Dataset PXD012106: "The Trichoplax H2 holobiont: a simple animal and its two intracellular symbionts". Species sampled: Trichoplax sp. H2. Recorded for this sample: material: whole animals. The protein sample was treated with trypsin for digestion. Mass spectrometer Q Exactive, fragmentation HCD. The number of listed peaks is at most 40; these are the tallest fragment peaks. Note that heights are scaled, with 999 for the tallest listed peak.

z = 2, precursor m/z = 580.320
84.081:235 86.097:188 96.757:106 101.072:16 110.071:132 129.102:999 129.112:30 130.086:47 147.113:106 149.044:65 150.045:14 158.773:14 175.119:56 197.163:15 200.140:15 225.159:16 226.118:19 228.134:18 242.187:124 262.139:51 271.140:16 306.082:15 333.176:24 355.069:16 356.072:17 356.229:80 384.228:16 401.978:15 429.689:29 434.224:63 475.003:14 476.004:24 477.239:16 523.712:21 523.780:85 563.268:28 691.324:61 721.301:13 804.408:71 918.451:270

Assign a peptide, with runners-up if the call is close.
  IKNIQETADK (confidence 0.99)

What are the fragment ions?
147.113 [y1], 262.139 [y2], 333.176 [y3], 434.224 [y4], 563.268 [y5], 691.324 [y6], 804.408 [y7], 918.451 [y8], 523.780 [y9(2+)], 242.187 [b2], 356.229 [b3], 129.102 [y1-H2O], 130.086 [y1-NH3], 225.159 [b2-NH3], 84.081 [imm K-NH3], 86.097 [imm L/I], 101.072 [imm Q]